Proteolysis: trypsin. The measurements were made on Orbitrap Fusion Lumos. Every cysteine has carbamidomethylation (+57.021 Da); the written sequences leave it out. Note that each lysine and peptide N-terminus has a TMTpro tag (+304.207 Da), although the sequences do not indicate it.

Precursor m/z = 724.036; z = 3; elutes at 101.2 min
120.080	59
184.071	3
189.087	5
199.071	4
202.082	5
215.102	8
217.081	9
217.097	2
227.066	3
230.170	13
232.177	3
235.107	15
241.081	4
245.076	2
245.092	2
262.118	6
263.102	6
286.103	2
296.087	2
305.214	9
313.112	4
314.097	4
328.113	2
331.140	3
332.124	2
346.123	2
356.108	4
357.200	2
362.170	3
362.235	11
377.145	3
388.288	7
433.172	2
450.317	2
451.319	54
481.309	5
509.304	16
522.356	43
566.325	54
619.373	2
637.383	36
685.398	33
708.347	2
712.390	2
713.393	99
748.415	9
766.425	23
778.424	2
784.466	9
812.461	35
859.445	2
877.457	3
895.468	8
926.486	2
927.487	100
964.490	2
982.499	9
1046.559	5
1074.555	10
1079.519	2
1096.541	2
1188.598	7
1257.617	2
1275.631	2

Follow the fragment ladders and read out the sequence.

Since the precursor at m/z 724.036 has charge 3+, its neutral mass is 2169.086 Da.

Series: y; read from: C-terminus; start: water plus a proton (19.018):
y1 451.319: +432.301 = K(+304.21)
y2 522.356: +71.037 = A
y3 637.383: +115.027 = D
y4 766.425: +129.042 = E
y5 895.468: +129.043 = E
y6 982.499: +87.031 = S
y7 1096.541: +114.042 = N
Delta mass, final y ion to intact peptide (MH+): 1073.55 = a stretch of undetermined residues

b series read N-terminus first; origin at a proton (1.007):
b1 362.235: +361.228 = G with the terminal +304.21
b2 509.304: +147.069 = F
b3 566.325: +57.021 = G
b4 713.393: +147.068 = F
b5 812.461: +99.068 = V
b6 927.487: +115.026 = D
b7 1074.555: +147.068 = F
b8 1188.598: +114.043 = N
b9 1275.631: +87.033 = S

The peptide assignment is GFGFVDFNSEEDAK, for which the calculated mass is 2169.088 Da.

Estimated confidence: 99%
Peak identities: F immonium at 120.080, int(NS-H2O) at 184.071, int(SE-CO) at 189.087, int(SE-H2O) at 199.071, int(NS) at 202.082, int(VD) at 215.102, int(SE) at 217.081, int(ED-H2O) at 227.066, int(DF-CO) at 235.107, int(ED) at 245.076, int(FN) at 262.118, int(DF) at 263.102, intact tag at 305.214, int(SEE-H2O) at 328.113, int(SEE) at 346.123, int(FVD) at 362.170, b1 at 362.235, int(DFN) at 377.145, y1 at 451.319, a2 at 481.309, b2 at 509.304, y2 at 522.356, b3 at 566.325, y3-H2O at 619.373, y3 at 637.383, a4 at 685.398, b4 at 713.393, y4-H2O at 748.415, y4 at 766.425, a5 at 784.466, b5 at 812.461, y5-H2O at 877.457, y5 at 895.468, b6 at 927.487, y6-H2O at 964.490, y6 at 982.499, a7 at 1046.559, b7 at 1074.555, y7-NH3 at 1079.519, y7 at 1096.541, b8 at 1188.598, b9-H2O at 1257.617, b9 at 1275.631